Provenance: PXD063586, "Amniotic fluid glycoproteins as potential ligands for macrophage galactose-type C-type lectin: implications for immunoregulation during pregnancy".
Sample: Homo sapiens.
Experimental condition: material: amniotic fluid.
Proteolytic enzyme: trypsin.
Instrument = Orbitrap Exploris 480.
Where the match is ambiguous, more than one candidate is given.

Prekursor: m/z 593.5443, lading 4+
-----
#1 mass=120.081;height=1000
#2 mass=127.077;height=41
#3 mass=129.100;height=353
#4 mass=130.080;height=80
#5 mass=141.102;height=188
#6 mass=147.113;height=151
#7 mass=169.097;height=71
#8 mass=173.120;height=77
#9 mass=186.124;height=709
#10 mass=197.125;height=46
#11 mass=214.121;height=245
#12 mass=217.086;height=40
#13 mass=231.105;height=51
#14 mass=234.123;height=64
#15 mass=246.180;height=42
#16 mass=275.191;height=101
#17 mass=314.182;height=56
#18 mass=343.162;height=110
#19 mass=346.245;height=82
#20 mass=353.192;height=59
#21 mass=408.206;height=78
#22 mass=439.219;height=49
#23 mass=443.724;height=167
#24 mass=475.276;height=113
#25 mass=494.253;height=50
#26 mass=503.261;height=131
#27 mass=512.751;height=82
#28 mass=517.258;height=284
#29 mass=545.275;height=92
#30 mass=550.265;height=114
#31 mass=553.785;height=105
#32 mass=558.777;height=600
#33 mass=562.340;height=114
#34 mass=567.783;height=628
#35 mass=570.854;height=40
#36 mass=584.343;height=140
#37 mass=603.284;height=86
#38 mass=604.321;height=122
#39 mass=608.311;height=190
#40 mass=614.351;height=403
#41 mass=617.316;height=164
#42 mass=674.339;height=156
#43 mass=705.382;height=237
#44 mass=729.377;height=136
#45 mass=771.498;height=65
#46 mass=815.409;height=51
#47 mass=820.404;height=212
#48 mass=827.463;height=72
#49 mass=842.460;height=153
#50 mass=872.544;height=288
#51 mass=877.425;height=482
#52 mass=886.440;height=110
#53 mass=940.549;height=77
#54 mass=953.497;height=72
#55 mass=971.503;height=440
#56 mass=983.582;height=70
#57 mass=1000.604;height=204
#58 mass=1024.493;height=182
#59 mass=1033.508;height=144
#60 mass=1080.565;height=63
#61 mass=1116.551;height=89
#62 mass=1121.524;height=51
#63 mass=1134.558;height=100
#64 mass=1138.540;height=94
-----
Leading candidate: K(+57.02)LYHSEAFTVNFGDTEEAKK
Match confidence: 0.60
Alternatives: (+57.02)-KLYHSEAFTVNFGDTEEAKK (confidence 0.25); none of these (confidence 0.15)
The doubt is over which residue is modified.
Species: Homo sapiens; Neutral mass: 2370.148 Da
Fragment ions, assuming the first: y1 = 147.113, y3 = 346.245, y6 = 705.382, y6^2+ = 353.192, y7 = 820.404, y8 = 877.425, y8^2+ = 439.219, y9 = 1024.493, y9^2+ = 512.751, y10 = 1138.540, b6 = 815.409, b6^2+ = 408.206, b7 = 886.440, b7^2+ = 443.724, b8 = 1033.508, b8^2+ = 517.258, b9 = 1134.558, b9^2+ = 567.783, b10^2+ = 617.316, b11^2+ = 674.339, b2-18^2+ = 141.102, b9-18 = 1116.551, b9-18^2+ = 558.777, b10-18^2+ = 608.311, imm F = 120.081